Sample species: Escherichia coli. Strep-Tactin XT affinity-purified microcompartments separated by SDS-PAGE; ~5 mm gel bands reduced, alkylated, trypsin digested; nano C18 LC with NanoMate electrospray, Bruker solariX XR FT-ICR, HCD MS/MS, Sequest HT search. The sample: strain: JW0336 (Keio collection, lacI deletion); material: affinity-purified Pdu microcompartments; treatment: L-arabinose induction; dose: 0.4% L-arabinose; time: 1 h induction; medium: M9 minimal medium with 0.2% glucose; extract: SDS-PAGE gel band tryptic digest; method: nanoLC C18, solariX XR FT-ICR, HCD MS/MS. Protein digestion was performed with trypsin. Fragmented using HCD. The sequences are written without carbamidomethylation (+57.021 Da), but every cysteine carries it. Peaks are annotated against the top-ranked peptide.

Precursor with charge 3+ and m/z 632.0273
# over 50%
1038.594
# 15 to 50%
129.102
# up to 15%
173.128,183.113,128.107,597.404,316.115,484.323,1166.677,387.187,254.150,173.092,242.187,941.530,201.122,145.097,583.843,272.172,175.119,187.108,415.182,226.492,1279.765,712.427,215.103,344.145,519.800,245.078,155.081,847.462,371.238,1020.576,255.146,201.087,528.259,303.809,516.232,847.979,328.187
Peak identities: y1 +R (175.119); y2 +P (272.172); y3 +V (371.238); y4 +L (484.323); y5 +I (597.404); y6 +D (712.427); y9 +GTA (941.530); y10 +P (1038.594); y10++ (519.800); y11 +K (1166.677); y11++ (583.843); y12 +L (1279.765); y16++ (847.462); b2 +VT (201.122); b5 +AED (516.232); y2-NH3 (255.146); y10-H2O (1020.576); b2-H2O (183.113); b3-H2O (254.150); a2 (173.128); internal TA-CO (145.097); internal PG (155.081); internal TA (173.092); internal DV-CO (187.108); internal AE (201.087); internal DV (215.103); internal LK (242.187); internal DVL (328.187); internal EDV (344.145); internal AEDV (415.182)
Peptide candidates:
  VTAEDVLKPGTADILVPR, probability 99%
Modifications: none
Molecular formula: C84H144N22O27
Error: +1.6 ppm
Matched intensity: 78%
Backbone bonds with an ion: 12 of 17
Protein: DNA-directed RNA polymerase subunit beta' (rpoC, P0A8T8)
Protein's organism: Escherichia coli
Neutral mass: 1893.060 Da